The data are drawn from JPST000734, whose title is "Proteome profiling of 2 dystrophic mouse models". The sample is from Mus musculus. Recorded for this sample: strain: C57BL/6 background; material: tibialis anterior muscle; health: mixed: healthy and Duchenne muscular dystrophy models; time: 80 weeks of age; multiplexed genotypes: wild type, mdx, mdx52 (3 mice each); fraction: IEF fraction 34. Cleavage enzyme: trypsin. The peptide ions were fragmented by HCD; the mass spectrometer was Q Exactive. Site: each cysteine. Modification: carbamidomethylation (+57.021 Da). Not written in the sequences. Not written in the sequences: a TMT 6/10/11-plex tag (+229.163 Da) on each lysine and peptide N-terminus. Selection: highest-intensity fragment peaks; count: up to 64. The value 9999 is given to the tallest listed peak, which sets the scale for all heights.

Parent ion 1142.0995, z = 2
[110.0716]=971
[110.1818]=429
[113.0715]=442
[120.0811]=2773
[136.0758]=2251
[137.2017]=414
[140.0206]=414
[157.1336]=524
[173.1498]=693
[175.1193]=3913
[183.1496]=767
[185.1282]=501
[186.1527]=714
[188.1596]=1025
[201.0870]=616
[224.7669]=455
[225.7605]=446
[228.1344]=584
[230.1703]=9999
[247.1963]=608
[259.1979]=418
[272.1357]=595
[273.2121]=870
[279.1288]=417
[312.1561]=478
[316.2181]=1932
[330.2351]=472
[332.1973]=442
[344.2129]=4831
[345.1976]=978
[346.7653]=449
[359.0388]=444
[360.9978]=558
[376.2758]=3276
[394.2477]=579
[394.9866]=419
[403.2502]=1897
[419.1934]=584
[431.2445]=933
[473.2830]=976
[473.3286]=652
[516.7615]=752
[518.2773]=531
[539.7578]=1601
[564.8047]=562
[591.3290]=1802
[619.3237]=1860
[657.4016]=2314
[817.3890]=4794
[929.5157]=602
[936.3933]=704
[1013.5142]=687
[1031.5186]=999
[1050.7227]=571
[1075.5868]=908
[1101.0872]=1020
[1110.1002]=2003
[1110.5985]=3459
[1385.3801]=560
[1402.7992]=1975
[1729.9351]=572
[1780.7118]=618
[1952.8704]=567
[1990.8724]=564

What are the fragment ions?
175.1193: y1 +R, 473.2830: y4 +ALN, 657.4016: y6 +AI, 1075.5868: y10, 1402.7992: y13 +LTL, 344.2129: b1 +N, 431.2445: b2 +S, 518.2773: b3 +S, 619.3237: b4 +T, 272.1357: y2-NH3, 817.3890: b6-CH4SO, 1031.5186: b8-CH4SO, 316.2181: a1, 403.2502: a2, 591.3290: a4, 1110.1002: p-CH4SO 2+, 332.1973: LFA internal, 419.1934: FAAE internal, 120.0811: imm(F), 230.1703: intact tag, 1110.5985: p-CH4SO 2+ M+1

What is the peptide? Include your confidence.
NSSTM[Oxidation]DLTLFAAEAIALNR
Conf.: 99%

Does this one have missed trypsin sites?
Missed cleavages: none.